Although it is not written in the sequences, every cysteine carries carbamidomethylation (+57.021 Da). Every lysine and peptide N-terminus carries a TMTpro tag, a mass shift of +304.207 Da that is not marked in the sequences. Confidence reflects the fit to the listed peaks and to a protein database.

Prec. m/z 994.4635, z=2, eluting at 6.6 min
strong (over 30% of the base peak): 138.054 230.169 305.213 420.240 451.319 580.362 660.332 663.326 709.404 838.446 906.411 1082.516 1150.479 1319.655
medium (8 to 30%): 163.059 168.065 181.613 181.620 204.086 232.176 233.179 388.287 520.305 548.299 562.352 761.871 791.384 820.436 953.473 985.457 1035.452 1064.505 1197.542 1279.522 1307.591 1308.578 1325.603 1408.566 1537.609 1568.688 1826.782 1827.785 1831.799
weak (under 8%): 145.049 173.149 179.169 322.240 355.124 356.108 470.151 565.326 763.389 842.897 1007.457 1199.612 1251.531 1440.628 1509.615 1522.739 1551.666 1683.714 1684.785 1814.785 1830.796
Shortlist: {"DQDQDEDEEEK": 0.99}
Formula: C68[13C]14H128N16[15N]4O36; Error: -1.3 ppm; Backbone bonds with an ion: 10 of 10; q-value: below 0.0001; Source protein: General transcription factor IIF subunit 1 (GTF2F1, P35269); Residues: 184-194; Protein's organism: Homo sapiens; Neutral mass: 1986.912 Da
Annotated peaks: b1 (420.240), b3 (663.326), y1 (451.319), b7 (1150.479), b5 (906.411), y4 (838.446), y2 (580.362), tag ion (305.213), y6 (1082.516), y3 (709.404), b8 (1279.522), y5 (953.473), b4 (791.384), b6 (1035.452), b9 (1408.566), b2 (548.299), b10 (1537.609), y8 (1325.603), y6-H2O (1064.505), y7 (1197.542), precursor-H2O(2+) (985.457), y4-H2O (820.436), a2 (520.305), y8-NH3 (1308.578), y8-H2O (1307.591), y10 (1568.688), y2-H2O (562.352), a8 (1251.531), a4 (763.389), y10-NH3 (1551.666), a6 (1007.457), y9 (1440.628), a10 (1509.615)

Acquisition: The origin of the sample is Homo sapiens. Proteolytic enzyme: trypsin. MS/MS on Orbitrap Eclipse, fragmentation by HCD.